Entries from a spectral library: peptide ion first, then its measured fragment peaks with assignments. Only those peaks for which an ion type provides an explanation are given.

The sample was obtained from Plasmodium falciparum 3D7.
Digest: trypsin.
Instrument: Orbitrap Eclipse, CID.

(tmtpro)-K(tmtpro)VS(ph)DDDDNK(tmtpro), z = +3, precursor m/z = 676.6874
305.215	4	cleaved tag
369.262	17	b1²⁺
418.796	12	b2²⁺
451.320	18	y1
453.307	23	b3-H3PO4²⁺
510.821	100	b4-H3PO4²⁺
548.337	4	y2-NH3
559.809	22	b4²⁺
565.363	79	y2
568.334	67	b5-H3PO4²⁺
617.323	25	b5²⁺
625.848	77	b6-H3PO4²⁺
680.391	28	y3
683.361	78	b7-H3PO4²⁺
732.350	26	b7²⁺
740.383	10	b8-H3PO4²⁺
740.881	10	b8-H3PO4²⁺ M+1
777.407	5	y4-H2O
789.371	4	b8²⁺
795.417	49	y4
892.435	6	y5-H2O
910.444	61	y5
1025.470	13	y6
1094.496	5	y7-H3PO4
1193.560	11	y8-H3PO4
1365.712	6	b7-H3PO4
Confidence in the match: 0.99

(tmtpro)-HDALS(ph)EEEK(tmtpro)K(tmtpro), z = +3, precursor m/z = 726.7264
305.214	7	cleaved tag
414.279	7	a1
442.274	19	b1
442.315	24	y2²⁺
451.320	29	y1
506.837	23	y3²⁺
557.301	94	b2
562.352	5	y4-H2O²⁺
571.358	22	y4²⁺
626.875	9	y5-H2O²⁺
628.338	16	b3
635.879	34	y5²⁺
670.389	30	y6-H3PO4²⁺
741.422	18	b4
762.451	100	y8-H3PO4²⁺
810.443	21	b5-H3PO4
811.442	36	y8²⁺
815.440	24	b9-H3PO4²⁺
819.964	41	y9-H3PO4²⁺
864.429	10	b9²⁺
868.952	5	y9²⁺
939.486	14	b6-H3PO4
1068.530	10	b7-H3PO4
1197.571	9	b8-H3PO4
1339.770	6	y6-H3PO4
Confidence in the match: 0.99

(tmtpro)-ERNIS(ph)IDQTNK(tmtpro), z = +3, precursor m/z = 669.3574
352.704	5	b3²⁺
409.246	4	b4²⁺
434.258	3	b1
443.757	20	b5-H3PO4²⁺
451.321	12	y1
500.299	22	b6-H3PO4²⁺
557.813	100	b7-H3PO4²⁺
565.364	18	y2
606.801	30	b7²⁺
621.842	18	b8-H3PO4²⁺
666.411	5	y3
672.365	4	b9-H3PO4²⁺
712.349	5	b9-H2O²⁺
729.388	6	b10-H3PO4²⁺
729.884	7	b10-H3PO4²⁺ M+1
737.919	5	y10-H3PO4²⁺
776.458	8	y4-H2O
777.445	17	y4-NH3
778.376	3	b10²⁺
794.470	43	y4
891.483	5	y5-H2O
909.496	14	y5
1022.580	7	y6
1114.618	7	b7-H3PO4
1189.578	2	y7
Confidence in the match: 0.99

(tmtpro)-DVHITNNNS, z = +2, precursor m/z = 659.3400
385.230	2	b4²⁺
420.242	19	b1
435.754	4	b5²⁺
444.183	5	TNNN internal
483.770	4	b6-H2O²⁺
492.776	5	b6²⁺
519.311	8	b2
531.216	3	y5-H2O
532.200	6	y5-NH3
541.287	3	b7-NH3²⁺
549.227	10	y5
549.798	19	b7²⁺
597.814	3	b8-H2O²⁺
598.306	17	b8-NH3²⁺
628.374	8	a3
650.334	16	p-H2O²⁺
650.826	100	p-NH3²⁺
741.459	3	a4
769.453	36	b4
799.369	3	y7
852.490	3	b5-H2O
870.501	10	b5
881.413	2	y8-NH3
898.438	7	y8
984.543	4	b6
Confidence in the match: 0.99